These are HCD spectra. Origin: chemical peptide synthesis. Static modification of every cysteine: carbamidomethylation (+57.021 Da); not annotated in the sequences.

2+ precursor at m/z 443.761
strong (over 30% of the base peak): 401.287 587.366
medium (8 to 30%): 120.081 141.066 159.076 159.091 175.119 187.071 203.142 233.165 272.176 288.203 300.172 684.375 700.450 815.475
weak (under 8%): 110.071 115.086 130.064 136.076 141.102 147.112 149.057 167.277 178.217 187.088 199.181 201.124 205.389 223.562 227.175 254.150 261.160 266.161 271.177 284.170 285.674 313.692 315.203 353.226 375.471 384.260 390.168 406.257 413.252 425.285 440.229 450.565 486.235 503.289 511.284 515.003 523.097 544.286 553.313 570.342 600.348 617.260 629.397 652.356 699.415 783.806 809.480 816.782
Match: ADIWLIR (prob. 0.99)
Formula: C42H67N11O10; Theoretical neutral mass: 885.5072 Da; Cleavages seen: 6 of 6; Stretches of unproven order: none
Labelled peaks:
- y4+, 587.37
- y3+, 401.29
- y1+, 175.12
- y5+, 700.45
- imm W, 159.09
- y2+, 288.20
- y6+, 815.48
- b2+, 187.07
- a2+, 159.08
- int IW, 300.17
- int IW-CO, 272.18
- y2-NH3+, 271.18
- b4+, 486.24
- y4-NH3++, 285.67
- y3-NH3+, 384.26
- y4-NH3+, 570.34
- int LI-CO, 199.18
- int IWL, 413.25
- int LI, 227.18